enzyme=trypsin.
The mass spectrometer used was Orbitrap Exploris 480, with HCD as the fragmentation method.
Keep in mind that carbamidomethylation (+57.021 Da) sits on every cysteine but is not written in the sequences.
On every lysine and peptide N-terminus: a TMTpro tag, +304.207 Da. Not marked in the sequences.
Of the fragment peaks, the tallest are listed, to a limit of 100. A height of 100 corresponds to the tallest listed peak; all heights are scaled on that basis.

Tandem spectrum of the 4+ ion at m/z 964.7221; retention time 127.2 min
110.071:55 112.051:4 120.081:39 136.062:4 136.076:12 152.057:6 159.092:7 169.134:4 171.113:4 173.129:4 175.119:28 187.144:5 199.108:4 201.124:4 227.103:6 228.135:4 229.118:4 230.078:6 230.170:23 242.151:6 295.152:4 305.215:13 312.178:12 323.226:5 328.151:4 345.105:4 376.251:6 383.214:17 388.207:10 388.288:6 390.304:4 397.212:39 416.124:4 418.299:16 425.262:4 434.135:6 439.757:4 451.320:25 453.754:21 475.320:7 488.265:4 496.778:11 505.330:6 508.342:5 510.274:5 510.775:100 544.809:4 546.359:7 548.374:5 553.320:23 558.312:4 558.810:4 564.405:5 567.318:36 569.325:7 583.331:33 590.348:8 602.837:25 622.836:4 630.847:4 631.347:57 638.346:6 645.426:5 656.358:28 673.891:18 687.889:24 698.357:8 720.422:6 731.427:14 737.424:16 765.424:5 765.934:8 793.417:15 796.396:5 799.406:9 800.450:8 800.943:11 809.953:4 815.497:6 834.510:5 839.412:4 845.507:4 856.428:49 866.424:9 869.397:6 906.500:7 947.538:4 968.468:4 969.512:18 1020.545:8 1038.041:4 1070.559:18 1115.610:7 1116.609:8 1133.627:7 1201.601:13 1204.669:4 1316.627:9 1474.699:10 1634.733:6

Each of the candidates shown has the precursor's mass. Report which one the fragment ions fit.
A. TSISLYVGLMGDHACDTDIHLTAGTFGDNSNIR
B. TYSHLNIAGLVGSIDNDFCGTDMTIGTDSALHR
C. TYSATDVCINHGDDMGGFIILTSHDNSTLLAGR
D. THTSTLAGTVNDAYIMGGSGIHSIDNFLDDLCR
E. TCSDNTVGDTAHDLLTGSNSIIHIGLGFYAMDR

Answer: B

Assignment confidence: 0.99
What each peak is: b6^2 = 510.775; b9^2 = 631.347; imm(H) = 110.071; y8 = 856.428; b4^2 = 397.212; imm(F) = 120.081; b7^2 = 567.318; y5 = 583.331; b3 = 656.358; y1 = 175.119; b8^2 = 602.837; b10^2 = 687.889; b5^2 = 453.754; y9 = 969.512; y10 = 1070.559; b11^2 = 737.424; b4 = 793.417; y11 = 1201.601; tag ion = 305.215; y2 = 312.178; imm(Y) = 136.076; b13-NH3^2 = 800.943; y14 = 1474.699; b4-H2O^2 = 388.207; y12 = 1316.627; y7 = 799.406; y6 = 698.357; b7-NH3 = 1116.609; b12^2 = 765.934; b6 = 1020.545; b13-H2O^2 = 800.450; b7-H2O = 1115.610; b5 = 906.500; b7 = 1133.627; b2 = 569.325; internal-IAG = 242.151; b3-H2O = 638.346; y15 = 1634.733; internal-CGTD = 434.135; internal-DN = 230.078; a4 = 765.424; y3 = 425.262; internal-SI = 201.124; b9-NH3^2 = 622.836; internal-SI-CO = 173.129; internal-DND = 345.105; b8 = 1204.669; b17^2 = 1038.041; b7-NH3^2 = 558.810; internal-GL = 171.113; internal-LN = 228.135; internal-ID = 229.118; b7-H2O^2 = 558.312; y2-NH3 = 295.152